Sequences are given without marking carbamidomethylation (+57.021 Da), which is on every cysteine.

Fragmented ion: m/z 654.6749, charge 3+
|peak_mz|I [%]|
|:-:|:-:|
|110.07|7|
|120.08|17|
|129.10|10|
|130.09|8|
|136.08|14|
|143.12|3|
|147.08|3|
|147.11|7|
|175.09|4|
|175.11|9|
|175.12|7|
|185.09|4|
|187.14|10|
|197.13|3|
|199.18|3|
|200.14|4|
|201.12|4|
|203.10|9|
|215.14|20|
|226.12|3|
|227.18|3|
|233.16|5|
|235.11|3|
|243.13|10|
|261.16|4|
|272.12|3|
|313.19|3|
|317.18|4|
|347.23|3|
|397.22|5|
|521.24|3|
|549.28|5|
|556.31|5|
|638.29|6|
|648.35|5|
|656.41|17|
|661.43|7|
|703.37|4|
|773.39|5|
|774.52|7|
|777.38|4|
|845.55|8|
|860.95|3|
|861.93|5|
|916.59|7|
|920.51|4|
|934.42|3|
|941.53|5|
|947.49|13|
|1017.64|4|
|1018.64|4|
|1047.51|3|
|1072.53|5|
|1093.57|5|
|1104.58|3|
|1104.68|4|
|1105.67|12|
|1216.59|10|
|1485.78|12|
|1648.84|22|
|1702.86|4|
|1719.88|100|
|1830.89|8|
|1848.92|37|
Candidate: LEAYLRPGDGIEVWTSR - confident, 99%
PTMs: none
Mass error: +1.1 ppm
Share of listed intensity explained: 52%
Cleavages seen: 11 of 16
Observed mass: 1961.003 Da
Matched peaks: 136.08 imm(Y), 175.12 y1, 215.14 a2, 235.11 internal AY, 243.13 b2, 549.28 y4, 648.35 y5, 777.38 y6, 947.49 y8, 1072.53 b10, 1216.59 y11, 1485.78 y13, 1648.84 y14, 1702.86 y15-NH3, 1719.88 y15, 1830.89 y16-H2O, 1848.92 y16

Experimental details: Cleavage enzyme: trypsin. Instrument | Orbitrap Exploris 480.